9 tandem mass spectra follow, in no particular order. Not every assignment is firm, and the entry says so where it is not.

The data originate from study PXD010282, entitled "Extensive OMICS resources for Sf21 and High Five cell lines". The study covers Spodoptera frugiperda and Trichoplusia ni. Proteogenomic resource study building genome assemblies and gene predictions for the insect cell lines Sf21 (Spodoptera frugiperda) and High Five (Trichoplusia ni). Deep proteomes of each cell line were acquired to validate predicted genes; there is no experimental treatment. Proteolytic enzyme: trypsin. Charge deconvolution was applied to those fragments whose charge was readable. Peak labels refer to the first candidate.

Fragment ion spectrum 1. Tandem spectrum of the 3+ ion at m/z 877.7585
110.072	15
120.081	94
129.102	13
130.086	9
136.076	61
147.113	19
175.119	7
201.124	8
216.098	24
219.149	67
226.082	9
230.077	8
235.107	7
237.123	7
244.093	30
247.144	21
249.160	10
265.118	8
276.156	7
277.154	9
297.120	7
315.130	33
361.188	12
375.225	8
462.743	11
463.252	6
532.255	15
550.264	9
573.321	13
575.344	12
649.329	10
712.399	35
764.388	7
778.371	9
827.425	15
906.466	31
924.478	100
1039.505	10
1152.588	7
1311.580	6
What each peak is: y1 +K = 147.113, y2 +E = 276.156, y3 +V = 375.225, y5 +SI = 575.344, y6 +H = 712.399, y7 +N[Deamidated] = 827.425, y8 +P = 924.478, y8++ = 462.743, y9 +D = 1039.505, y10 +L = 1152.588, b2 +FV = 247.144, b3 +N = 361.188, y1-H2O = 129.102, y1-NH3 = 130.086, y8-H2O = 906.466, y11-H2O++ = 649.329, a2 = 219.149, internal LS = 201.124, internal SQ = 216.098, internal NE-H2O = 226.082, internal AY = 235.107, internal YT-CO = 237.123, internal NE = 244.093, internal YL-CO = 249.160, internal YT = 265.118, internal YL = 277.154, internal NEA-H2O = 297.120, internal NEA = 315.130, internal PN[Deamidated]HSI = 550.264, H immonium = 110.072, F immonium = 120.081, Y immonium = 136.076
Proposed peptides:
#1 FVNEAYLSQYTYLDPN[Deamidated]HSIVEK, 99%
Molecular formula: C121H175N27O39 | Share of listed intensity explained: 91% | Bonds covered: 11 of 21 | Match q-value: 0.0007

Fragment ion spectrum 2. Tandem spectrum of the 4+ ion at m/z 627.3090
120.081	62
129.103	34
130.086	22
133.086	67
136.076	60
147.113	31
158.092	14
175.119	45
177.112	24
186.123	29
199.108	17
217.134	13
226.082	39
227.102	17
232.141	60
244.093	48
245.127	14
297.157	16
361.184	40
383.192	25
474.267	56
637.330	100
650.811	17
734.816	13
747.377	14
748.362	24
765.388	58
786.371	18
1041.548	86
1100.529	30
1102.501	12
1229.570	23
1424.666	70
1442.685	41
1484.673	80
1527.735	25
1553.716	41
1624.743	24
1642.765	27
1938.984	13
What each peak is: y1 +R = 175.119, y2 +G = 232.141, y3 +E = 361.184, y4 +I = 474.267, y5 +Y = 637.330, y6 +Q = 765.388, y13 = 1484.673, b2 +EN = 244.093, b16 = 1642.765, y1-NH3 = 158.092, y6-H2O = 747.377, y6-NH3 = 748.362, b2-H2O = 226.082, b15-H2O = 1553.716, b16-H2O = 1624.743, internal PE-CO = 199.108, internal PE = 227.102, internal VPEG = 383.192, Y immonium = 136.076
Proposed peptides:
#1 ENVPEGVVVVPGLDEAVQYIEGR and a calcium ion in place of two protons (+37.947 Da), position not fixed by the fragments, 40%

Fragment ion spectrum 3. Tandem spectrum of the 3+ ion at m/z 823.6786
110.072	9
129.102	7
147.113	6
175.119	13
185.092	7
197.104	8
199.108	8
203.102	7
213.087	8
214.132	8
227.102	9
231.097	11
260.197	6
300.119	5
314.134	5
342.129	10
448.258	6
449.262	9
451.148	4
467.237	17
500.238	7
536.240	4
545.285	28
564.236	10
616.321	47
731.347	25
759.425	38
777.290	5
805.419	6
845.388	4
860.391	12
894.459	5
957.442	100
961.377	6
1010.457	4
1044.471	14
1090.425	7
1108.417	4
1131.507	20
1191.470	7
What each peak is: y1 +R = 175.119, y4 +PSW = 545.285, y5 +A = 616.321, y6 +D = 731.347, y7 +E = 860.391, y8 +P = 957.442, y9 +S = 1044.471, y10 +S = 1131.507, b2 +GR = 214.132, b7 = 777.290, b2-NH3 = 197.104, b5-H3PO4 = 467.237, b9-H2O = 961.377, b10-H3PO4 = 1010.457, b10-H2O = 1090.425, b11-H2O = 1191.470, internal PS = 185.092, internal PE-CO = 199.108, internal TT = 203.102, internal PD = 213.087, internal PE = 227.102, internal TE = 231.097, internal PDT = 314.134, internal PED = 342.129
Proposed peptides:
#1 GRPSS[Phospho]PDTTETESSPEDAPSWR, 75%
#2 GRPS[Phospho]SPDTTETESSPEDAPSWR, 20%
The site of the modification is ambiguous.

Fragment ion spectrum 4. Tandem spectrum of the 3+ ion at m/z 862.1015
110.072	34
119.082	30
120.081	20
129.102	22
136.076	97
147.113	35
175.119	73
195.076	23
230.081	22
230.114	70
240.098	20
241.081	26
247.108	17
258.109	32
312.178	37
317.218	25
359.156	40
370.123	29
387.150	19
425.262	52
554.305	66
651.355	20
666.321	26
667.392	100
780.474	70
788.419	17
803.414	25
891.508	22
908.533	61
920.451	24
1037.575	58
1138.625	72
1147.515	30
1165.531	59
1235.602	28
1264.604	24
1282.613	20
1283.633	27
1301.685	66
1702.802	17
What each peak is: y1 +R = 175.119, y2 +H = 312.178, y3 +L = 425.262, y4 +E = 554.305, y5 +L = 667.392, y6 +L = 780.474, y7 +Q = 908.533, y8 +E = 1037.575, y9 +T = 1138.625, y10 +Y = 1301.685, b2 +TQ = 230.114, b3 +E = 359.156, b6 +LGH = 666.321, b12 = 1282.613, y7-NH3 = 891.508, b11-H2O = 1165.531, b12-H2O = 1264.604, internal QE-H2O = 240.098, internal QE = 258.109, H immonium = 110.072, Y immonium = 136.076
Proposed peptides:
#1 TQELGHPM[Oxidation]ATTVYTEQLLELHR at M+1, 95%
Molecular formula: C112H179N31O37S | Share of listed intensity explained: 71% | Bonds covered: 13 of 21 | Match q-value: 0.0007

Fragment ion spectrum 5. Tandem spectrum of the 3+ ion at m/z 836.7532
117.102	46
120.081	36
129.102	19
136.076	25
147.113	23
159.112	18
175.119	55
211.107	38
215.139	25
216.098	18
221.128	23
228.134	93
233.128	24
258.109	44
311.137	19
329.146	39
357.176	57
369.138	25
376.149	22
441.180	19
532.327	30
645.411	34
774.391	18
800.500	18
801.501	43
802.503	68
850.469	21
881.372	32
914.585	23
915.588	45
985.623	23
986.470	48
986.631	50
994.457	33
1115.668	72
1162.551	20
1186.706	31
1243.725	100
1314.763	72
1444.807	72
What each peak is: y1 +K = 147.113, y7 = 850.469, b2 +IN = 228.134, b8 = 881.372, b9 +L = 994.457, y1-H2O = 129.102, b2-NH3 = 211.107, b11-H2O = 1162.551, internal NEL = 357.176, F immonium = 120.081, Y immonium = 136.076
Proposed peptides:
#1 INQAHSDDLVSVSQYFSNELIK at M+1, 60%

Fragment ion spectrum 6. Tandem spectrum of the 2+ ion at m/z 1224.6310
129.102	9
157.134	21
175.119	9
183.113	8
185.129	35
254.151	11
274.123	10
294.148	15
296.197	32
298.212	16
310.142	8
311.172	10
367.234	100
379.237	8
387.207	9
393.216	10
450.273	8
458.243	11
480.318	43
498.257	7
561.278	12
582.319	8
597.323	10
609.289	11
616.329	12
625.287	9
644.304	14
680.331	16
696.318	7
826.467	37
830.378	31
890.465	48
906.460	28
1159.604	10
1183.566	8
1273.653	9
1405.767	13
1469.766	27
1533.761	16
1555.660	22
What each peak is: y2 +M[Oxidation]K = 294.148, y3 +V = 393.216, y5 +SE = 609.289, y6 +A = 680.331, y8 +PI = 890.465, b2 +AI = 185.129, b3 +I = 298.212, b4 +C[Carbamidomethyl] = 458.243, y1-H2O = 129.102, y6-CH4SO = 616.329, y8-CH4SO = 826.467, a2 = 157.134, internal NPV = 311.172, internal IIC[Carbamidomethyl] = 387.207, internal PIASE = 498.257, internal PIASEV = 597.323
Proposed peptides:
#1 AIIC[Carbamidomethyl]IITNPVNSM[Dioxidation]VPIASEVM[Oxidation]K, 35%

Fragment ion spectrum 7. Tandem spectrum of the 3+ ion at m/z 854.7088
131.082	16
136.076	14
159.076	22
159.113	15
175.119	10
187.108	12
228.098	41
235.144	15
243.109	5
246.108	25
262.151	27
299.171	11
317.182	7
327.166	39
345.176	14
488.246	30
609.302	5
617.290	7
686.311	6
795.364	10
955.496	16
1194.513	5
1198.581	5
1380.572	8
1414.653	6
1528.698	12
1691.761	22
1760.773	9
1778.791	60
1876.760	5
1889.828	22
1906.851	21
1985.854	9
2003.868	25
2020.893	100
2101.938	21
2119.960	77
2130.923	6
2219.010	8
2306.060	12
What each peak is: y1 +R = 175.119, y2 +S = 262.151, y4 +PE = 488.246, y5 +E = 617.290, y15 = 1876.760, b2 +SA = 159.076, b3 +S = 246.108, b4 +V = 345.176, b21++ = 1194.513, y6-H3PO4 = 686.311, y8-H3PO4 = 955.496, y10-H3PO4 = 1198.581, y12-H3PO4 = 1414.653, y13-H3PO4 = 1528.698, y14-H3PO4 = 1691.761, y15-H3PO4 = 1778.791, y16-H3PO4 = 1906.851, y17-H3PO4 = 2020.893, y18-H3PO4 = 2119.960, y20-H3PO4 = 2306.060, b3-H2O = 228.098, b4-H2O = 327.166, a2 = 131.082, a4 = 317.182, internal SV-CO = 159.113, internal SV = 187.108, internal NQ = 243.109, Y immonium = 136.076
Proposed peptides:
#1 SASVVNQSYNSEQDRIS[Phospho]EPESR, 90%
Molecular formula: C100H161N32O45P | Share of listed intensity explained: 81% | Bonds covered: 8 of 21 | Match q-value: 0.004

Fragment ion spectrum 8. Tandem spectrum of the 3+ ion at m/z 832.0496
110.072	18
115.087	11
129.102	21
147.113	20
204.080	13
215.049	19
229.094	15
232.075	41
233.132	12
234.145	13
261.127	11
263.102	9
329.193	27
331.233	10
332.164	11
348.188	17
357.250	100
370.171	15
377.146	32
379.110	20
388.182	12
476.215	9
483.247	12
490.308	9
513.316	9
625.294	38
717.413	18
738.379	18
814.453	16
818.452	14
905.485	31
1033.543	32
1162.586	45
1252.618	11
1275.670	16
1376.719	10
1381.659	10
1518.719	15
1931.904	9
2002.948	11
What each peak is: y1 +K = 147.113, y2 +S = 234.145, y3 +N = 348.188, y5 +SW[Trp->Kynurenin] = 625.294, y6 +I = 738.379, y11 = 1252.618, y12 +E = 1381.659, y13 +H = 1518.719, y17 = 1931.904, y18 +A = 2002.948, b2 +AC[Carbamidomethyl] = 232.075, b3 +M[Oxidation] = 379.110, y1-H2O = 129.102, a2 = 204.080, internal M[Oxidation]LA = 332.164, H immonium = 110.072
Proposed peptides:
#1 AC[Carbamidomethyl]M[Oxidation]LAVENAHESDVNVISW[Trp->Kynurenin]NSK, 90%
Molecular formula: C103H164N30O38S2 | Share of listed intensity explained: 37% | Bonds covered: 12 of 21 | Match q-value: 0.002

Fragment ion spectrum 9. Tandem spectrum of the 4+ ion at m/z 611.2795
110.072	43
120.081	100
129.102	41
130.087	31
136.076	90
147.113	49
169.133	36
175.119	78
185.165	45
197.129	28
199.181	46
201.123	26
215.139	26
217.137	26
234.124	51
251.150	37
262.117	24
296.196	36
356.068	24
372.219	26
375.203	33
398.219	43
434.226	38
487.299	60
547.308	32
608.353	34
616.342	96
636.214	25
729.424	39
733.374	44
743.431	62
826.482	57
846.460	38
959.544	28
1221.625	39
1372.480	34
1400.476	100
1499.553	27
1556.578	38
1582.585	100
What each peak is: y1 +R = 175.119, y4 +AIQ = 487.299, y5 +E = 616.342, y6 +I = 729.424, b2 +LT = 215.139, b13 = 1400.476, b14 +V = 1499.553, b2-H2O = 197.129, b15-H2O = 1582.585, a13 = 1372.480
Proposed peptides:
#1 LTGPC[Carbamidomethyl]GMTEDGNEVTLIEAIQR with a calcium ion in place of two protons (+37.947 Da); the site is not settled, 25%
#2 LTGPC[Carbamidomethyl]GMTEDGNEVTLLEAIQR plus a calcium ion in place of two protons (+37.947 Da), site not determined, 15%
The sequence fits with Ile and with Leu.